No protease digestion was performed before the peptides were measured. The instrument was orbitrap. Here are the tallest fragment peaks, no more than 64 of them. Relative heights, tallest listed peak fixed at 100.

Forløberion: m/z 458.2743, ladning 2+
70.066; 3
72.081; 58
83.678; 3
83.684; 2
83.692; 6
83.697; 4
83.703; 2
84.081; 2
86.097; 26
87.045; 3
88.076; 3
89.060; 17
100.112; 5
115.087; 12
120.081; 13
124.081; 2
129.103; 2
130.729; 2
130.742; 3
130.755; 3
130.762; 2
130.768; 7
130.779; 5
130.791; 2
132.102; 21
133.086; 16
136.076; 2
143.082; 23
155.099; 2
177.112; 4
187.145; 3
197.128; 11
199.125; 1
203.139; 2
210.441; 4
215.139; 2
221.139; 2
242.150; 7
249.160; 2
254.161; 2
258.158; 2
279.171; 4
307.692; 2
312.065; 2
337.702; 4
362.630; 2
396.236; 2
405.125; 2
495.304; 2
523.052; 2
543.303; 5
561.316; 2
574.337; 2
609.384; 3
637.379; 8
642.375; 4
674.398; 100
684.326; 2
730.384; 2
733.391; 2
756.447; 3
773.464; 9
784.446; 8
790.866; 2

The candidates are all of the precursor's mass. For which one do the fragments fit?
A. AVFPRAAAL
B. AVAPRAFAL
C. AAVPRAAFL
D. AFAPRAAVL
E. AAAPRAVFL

AAVPRAAFL, candidate C. Per candidate, the matched b and y ions number 4 for A, 7 for B, 10 for C, 3 for D and 6 for E.

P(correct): 99%
Fragment matches: y1+ = 132.10, y2+ = 279.17, y6+ = 674.40, y6++ = 337.70, y7+ = 773.46, b2+ = 143.08, b3+ = 242.15, b5+ = 495.30, b7+ = 637.38, b8+ = 784.45, y7-NH3+ = 756.45, a2+ = 115.09, a7+ = 609.38, internal-VP = 197.13, internal-PR = 254.16, internal-PRAA = 396.24, internal-PRAAF = 543.30, imm. P = 70.07, imm. V = 72.08, imm. L/I = 86.10, imm. F = 120.08